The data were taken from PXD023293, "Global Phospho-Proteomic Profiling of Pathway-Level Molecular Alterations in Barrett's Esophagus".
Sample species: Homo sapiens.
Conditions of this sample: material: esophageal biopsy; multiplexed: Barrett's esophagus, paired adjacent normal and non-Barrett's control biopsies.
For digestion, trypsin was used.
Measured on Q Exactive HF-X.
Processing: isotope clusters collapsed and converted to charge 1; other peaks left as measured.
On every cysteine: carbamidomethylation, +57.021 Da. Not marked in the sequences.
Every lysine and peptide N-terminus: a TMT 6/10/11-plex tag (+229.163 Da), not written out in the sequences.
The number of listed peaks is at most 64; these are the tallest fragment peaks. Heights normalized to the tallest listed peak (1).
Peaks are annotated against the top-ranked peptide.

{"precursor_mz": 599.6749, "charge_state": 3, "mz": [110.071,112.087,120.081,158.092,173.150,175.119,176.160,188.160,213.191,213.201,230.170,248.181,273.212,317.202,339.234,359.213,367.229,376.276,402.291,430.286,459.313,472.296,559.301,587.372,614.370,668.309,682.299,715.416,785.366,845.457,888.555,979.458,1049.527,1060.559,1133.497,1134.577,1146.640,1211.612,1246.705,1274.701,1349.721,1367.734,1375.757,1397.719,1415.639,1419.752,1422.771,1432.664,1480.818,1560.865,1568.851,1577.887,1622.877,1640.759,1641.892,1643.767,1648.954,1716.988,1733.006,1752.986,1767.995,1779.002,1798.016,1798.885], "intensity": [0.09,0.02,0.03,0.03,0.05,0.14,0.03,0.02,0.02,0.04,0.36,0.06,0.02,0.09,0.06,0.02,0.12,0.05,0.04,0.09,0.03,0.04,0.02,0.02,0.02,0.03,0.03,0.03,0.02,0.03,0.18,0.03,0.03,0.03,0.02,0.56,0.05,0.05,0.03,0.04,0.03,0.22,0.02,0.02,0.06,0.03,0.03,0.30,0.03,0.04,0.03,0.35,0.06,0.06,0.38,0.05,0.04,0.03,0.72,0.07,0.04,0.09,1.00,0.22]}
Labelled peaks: 175.119 [y1], 1367.734 [y11], 1480.818 [y12], 317.202 [b1], 430.286 [b2], 614.370 [b4], 715.416 [b5], 158.092 [y1-NH3], 1349.721 [y11-H2O], 402.291 [a2], 112.087 [immonium R-NH3], 230.170 [tag ion]
Shortlist:
#1 SLPSTSSTSSTKR [90%]
Modified residues: only the fixed ones
Molecular formula: C69[13C]8H135N19[15N]2O27
Precursor error: -0.9 ppm
Matched intensity: 17%
Bond coverage: 5 of 12
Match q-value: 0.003
Source protein: Nuclear factor 1 A-type (NFIA, Q12857)
Location: 265-277
Neutral mass: 1796.003 Da